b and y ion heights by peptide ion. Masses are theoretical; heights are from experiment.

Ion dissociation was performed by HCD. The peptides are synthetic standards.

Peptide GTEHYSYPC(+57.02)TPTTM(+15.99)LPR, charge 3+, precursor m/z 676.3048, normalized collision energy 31
1. mz: 831.4393 abundance: 100 annotation: y7
2. mz: 838.3366 abundance: 60 annotation: b7
3. mz: 416.2233 abundance: 43 annotation: y7^2
4. mz: 734.3865 abundance: 19 annotation: y6
5. mz: 633.3389 abundance: 18 annotation: y5
6. mz: 675.2733 abundance: 17 annotation: b6
7. mz: 588.2413 abundance: 14 annotation: b5
8. mz: 932.4870 abundance: 13 annotation: y8
9. mz: 272.1717 abundance: 10 annotation: y2
10. mz: 175.1190 abundance: 8 annotation: y1
11. mz: 468.1983 abundance: 8 annotation: b8^2
12. mz: 532.2912 abundance: 8 annotation: y4
13. mz: 425.1779 abundance: 7 annotation: b4
14. mz: 595.2888 abundance: 7 annotation: y10^2
15. mz: 385.2558 abundance: 5 annotation: y3
16. mz: 466.7471 abundance: 5 annotation: y8^2
17. mz: 1196.4677 abundance: 5 annotation: b10
18. mz: 1092.5176 abundance: 4 annotation: y9
19. mz: 1095.4200 abundance: 4 annotation: b9
20. mz: 317.1731 abundance: 2 annotation: y5^2
21. mz: 419.6719 abundance: 2 annotation: b7^2
22. mz: 935.3893 abundance: 2 annotation: b8
23. mz: 548.2136 abundance: 1 annotation: b9^2
24. mz: 598.7375 abundance: 1 annotation: b10^2

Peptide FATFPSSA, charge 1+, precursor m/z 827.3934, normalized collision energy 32
1. mz: 361.1718 abundance: 100 annotation: y4
2. mz: 320.1605 abundance: 29 annotation: b3
3. mz: 219.1128 abundance: 17 annotation: b2
4. mz: 508.2402 abundance: 14 annotation: y5
5. mz: 264.1190 abundance: 11 annotation: y3
6. mz: 177.0870 abundance: 4 annotation: y2

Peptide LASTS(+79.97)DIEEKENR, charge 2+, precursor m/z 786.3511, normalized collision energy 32
1. mz: 804.3846 abundance: 100 annotation: y6
2. mz: 185.1284 abundance: 70 annotation: b2
3. mz: 289.1619 abundance: 55 annotation: y2
4. mz: 675.3420 abundance: 54 annotation: y5
5. mz: 546.2994 abundance: 48 annotation: y4
6. mz: 917.4687 abundance: 47 annotation: y7
7. mz: 1032.4956 abundance: 42 annotation: y8
8. mz: 418.2045 abundance: 36 annotation: y3
9. mz: 175.1190 abundance: 26 annotation: y1
10. mz: 272.1605 abundance: 20 annotation: b3
11. mz: 694.2905 abundance: 15 annotation: y11^2
12. mz: 1199.4940 abundance: 10 annotation: y9
13. mz: 516.7515 abundance: 9 annotation: y8^2
14. mz: 459.2380 abundance: 8 annotation: y7^2

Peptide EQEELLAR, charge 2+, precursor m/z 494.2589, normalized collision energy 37
1. mz: 730.4094 abundance: 100 annotation: y6
2. mz: 175.1190 abundance: 91 annotation: y1
3. mz: 359.2401 abundance: 91 annotation: y3
4. mz: 246.1561 abundance: 86 annotation: y2
5. mz: 472.3242 abundance: 84 annotation: y4
6. mz: 601.3668 abundance: 70 annotation: y5
7. mz: 258.1085 abundance: 10 annotation: b2
8. mz: 858.4680 abundance: 3 annotation: y7
9. mz: 387.1510 abundance: 2 annotation: b3
10. mz: 516.1936 abundance: 2 annotation: b4

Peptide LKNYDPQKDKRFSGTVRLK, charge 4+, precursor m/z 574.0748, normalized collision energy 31
1. mz: 553.9933 abundance: 100 annotation: y14^3
2. mz: 684.7043 abundance: 70 annotation: y17^3
3. mz: 596.3697 abundance: 47 annotation: y10^2
4. mz: 634.3195 abundance: 22 annotation: b5
5. mz: 727.4026 abundance: 14 annotation: y18^3
6. mz: 830.4863 abundance: 14 annotation: y14^2
7. mz: 242.1863 abundance: 12 annotation: b2
8. mz: 717.9306 abundance: 12 annotation: y12^2
9. mz: 653.8831 abundance: 11 annotation: y11^2
10. mz: 646.6901 abundance: 10 annotation: y16^3
11. mz: 592.3356 abundance: 7 annotation: y15^3
12. mz: 532.3222 abundance: 6 annotation: y9^2
13. mz: 887.9998 abundance: 6 annotation: y15^2
14. mz: 147.1128 abundance: 4 annotation: y1
15. mz: 356.2292 abundance: 4 annotation: b3
16. mz: 551.7800 abundance: 4 annotation: b9^2
17. mz: 678.7008 abundance: 3 annotation: b17^3
18. mz: 781.9599 abundance: 3 annotation: y13^2
19. mz: 478.9562 abundance: 2 annotation: y12^3
20. mz: 519.2925 abundance: 1 annotation: b4
21. mz: 521.6423 abundance: 1 annotation: y13^3
22. mz: 969.5314 abundance: 1 annotation: y16^2

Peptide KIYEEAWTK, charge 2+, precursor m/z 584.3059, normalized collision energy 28
1. mz: 926.4254 abundance: 100 annotation: y7
2. mz: 1039.5095 abundance: 41 annotation: y8
3. mz: 763.3621 abundance: 15 annotation: y6
4. mz: 248.1605 abundance: 13 annotation: y2
5. mz: 147.1128 abundance: 9 annotation: y1
6. mz: 242.1863 abundance: 9 annotation: b2
7. mz: 634.3195 abundance: 8 annotation: y5
8. mz: 434.2398 abundance: 7 annotation: y3
9. mz: 920.4512 abundance: 7 annotation: b7
10. mz: 1021.4989 abundance: 7 annotation: b8
11. mz: 505.2769 abundance: 6 annotation: y4
12. mz: 734.3719 abundance: 6 annotation: b6
13. mz: 405.2496 abundance: 3 annotation: b3
14. mz: 534.2922 abundance: 2 annotation: b4
15. mz: 663.3348 abundance: 1 annotation: b5

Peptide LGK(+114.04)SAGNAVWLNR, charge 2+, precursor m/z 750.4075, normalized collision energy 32
1. mz: 1087.5643 abundance: 100 annotation: y10
2. mz: 929.4952 abundance: 56 annotation: y8
3. mz: 1000.5323 abundance: 54 annotation: y9
4. mz: 588.3253 abundance: 48 annotation: y4
5. mz: 413.2507 abundance: 39 annotation: b3
6. mz: 402.2459 abundance: 20 annotation: y3
7. mz: 687.3937 abundance: 18 annotation: y5
8. mz: 758.4308 abundance: 14 annotation: y6
9. mz: 175.1190 abundance: 13 annotation: y1
10. mz: 289.1619 abundance: 12 annotation: y2
11. mz: 571.3198 abundance: 11 annotation: b5
12. mz: 872.4737 abundance: 11 annotation: y7
13. mz: 665.3547 abundance: 8 annotation: y11^2
14. mz: 912.4897 abundance: 8 annotation: b9
15. mz: 500.2827 abundance: 6 annotation: b4
16. mz: 742.3842 abundance: 5 annotation: b7
17. mz: 628.3413 abundance: 4 annotation: b6
18. mz: 1386.7236 abundance: 3 annotation: y12
19. mz: 171.1128 abundance: 2 annotation: b2
20. mz: 813.4213 abundance: 2 annotation: b8
21. mz: 1329.7021 abundance: 2 annotation: y11

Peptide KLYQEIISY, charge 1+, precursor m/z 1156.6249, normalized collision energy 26
1. mz: 888.5189 abundance: 100 annotation: b7
2. mz: 775.4349 abundance: 72 annotation: b6
3. mz: 975.5510 abundance: 38 annotation: b8
4. mz: 662.3508 abundance: 19 annotation: b5
5. mz: 533.3082 abundance: 6 annotation: b4
6. mz: 752.3825 abundance: 3 annotation: y6
7. mz: 405.2496 abundance: 2 annotation: b3
8. mz: 915.4458 abundance: 2 annotation: y7

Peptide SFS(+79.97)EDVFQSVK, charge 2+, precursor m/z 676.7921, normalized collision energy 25
1. mz: 1118.4766 abundance: 100 annotation: y9
2. mz: 608.3402 abundance: 89 annotation: y5
3. mz: 235.1077 abundance: 61 annotation: b2
4. mz: 822.4356 abundance: 53 annotation: y7
5. mz: 333.2133 abundance: 39 annotation: y3
6. mz: 707.4086 abundance: 37 annotation: y6
7. mz: 461.2718 abundance: 33 annotation: y4
8. mz: 951.4782 abundance: 30 annotation: y8
9. mz: 147.1128 abundance: 22 annotation: y1
10. mz: 646.1756 abundance: 19 annotation: b5
11. mz: 402.1061 abundance: 11 annotation: b3
12. mz: 633.2761 abundance: 10 annotation: y10^2
13. mz: 246.1812 abundance: 9 annotation: y2
14. mz: 745.2440 abundance: 8 annotation: b6
15. mz: 559.7419 abundance: 5 annotation: y9^2
16. mz: 892.3124 abundance: 4 annotation: b7

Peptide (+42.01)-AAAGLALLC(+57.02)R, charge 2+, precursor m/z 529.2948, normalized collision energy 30
1. mz: 632.3549 abundance: 100 annotation: y5
2. mz: 313.1506 abundance: 98 annotation: b4
3. mz: 802.4604 abundance: 79 annotation: y7
4. mz: 185.0921 abundance: 62 annotation: b2
5. mz: 561.3177 abundance: 54 annotation: y4
6. mz: 256.1292 abundance: 48 annotation: b3
7. mz: 448.2337 abundance: 39 annotation: y3
8. mz: 426.2347 abundance: 34 annotation: b5
9. mz: 497.2718 abundance: 26 annotation: b6
10. mz: 335.1496 abundance: 23 annotation: y2
11. mz: 745.4389 abundance: 22 annotation: y6
12. mz: 873.4975 abundance: 12 annotation: y8
13. mz: 175.1190 abundance: 9 annotation: y1
14. mz: 610.3559 abundance: 5 annotation: b7
15. mz: 373.2231 abundance: 2 annotation: y6^2
16. mz: 437.2524 abundance: 2 annotation: y8^2
17. mz: 944.5346 abundance: 2 annotation: y9

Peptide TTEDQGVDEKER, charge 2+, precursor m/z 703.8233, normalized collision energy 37
1. mz: 832.4159 abundance: 100 annotation: y7
2. mz: 676.3260 abundance: 48 annotation: y5
3. mz: 1075.5015 abundance: 41 annotation: y9
4. mz: 561.2991 abundance: 39 annotation: y4
5. mz: 203.1026 abundance: 34 annotation: b2
6. mz: 960.4745 abundance: 31 annotation: y8
7. mz: 1204.5441 abundance: 31 annotation: y10
8. mz: 175.1190 abundance: 25 annotation: y1
9. mz: 432.2565 abundance: 20 annotation: y3
10. mz: 304.1616 abundance: 18 annotation: y2
11. mz: 775.3945 abundance: 17 annotation: y6
12. mz: 538.2543 abundance: 11 annotation: y9^2
13. mz: 447.1722 abundance: 10 annotation: b4
14. mz: 602.7756 abundance: 8 annotation: y10^2
15. mz: 653.2995 abundance: 8 annotation: y11^2
16. mz: 480.7409 abundance: 6 annotation: y8^2
17. mz: 332.1452 abundance: 3 annotation: b3
18. mz: 416.7116 abundance: 3 annotation: y7^2
19. mz: 388.2009 abundance: 1 annotation: y6^2
20. mz: 632.2522 abundance: 1 annotation: b6
21. mz: 1305.5917 abundance: 1 annotation: y11

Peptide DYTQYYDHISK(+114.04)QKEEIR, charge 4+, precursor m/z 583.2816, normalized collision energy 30
1. mz: 911.9578 abundance: 100 annotation: y13^2
2. mz: 684.6763 abundance: 77 annotation: y15^3
3. mz: 608.3076 abundance: 62 annotation: y13^3
4. mz: 830.4261 abundance: 45 annotation: y12^2
5. mz: 566.3094 abundance: 36 annotation: y8^2
6. mz: 691.3810 abundance: 33 annotation: y10^2
7. mz: 748.8944 abundance: 30 annotation: y11^2
8. mz: 279.0975 abundance: 28 annotation: b2
9. mz: 288.2030 abundance: 26 annotation: y2
10. mz: 622.8515 abundance: 25 annotation: y9^2
11. mz: 546.2882 abundance: 14 annotation: y4
12. mz: 553.9531 abundance: 13 annotation: y12^3
13. mz: 650.9938 abundance: 12 annotation: y14^3
14. mz: 461.2564 abundance: 11 annotation: y10^3
15. mz: 674.3832 abundance: 11 annotation: y5
16. mz: 1131.6117 abundance: 10 annotation: y8
17. mz: 175.1190 abundance: 9 annotation: y1
18. mz: 802.4418 abundance: 8 annotation: y6
19. mz: 380.1452 abundance: 7 annotation: b3
20. mz: 417.2456 abundance: 6 annotation: y3
21. mz: 499.5987 abundance: 6 annotation: y11^3
22. mz: 522.7935 abundance: 5 annotation: y7^2
23. mz: 975.9871 abundance: 3 annotation: y14^2
24. mz: 1044.5796 abundance: 2 annotation: y7
25. mz: 1244.6957 abundance: 2 annotation: y9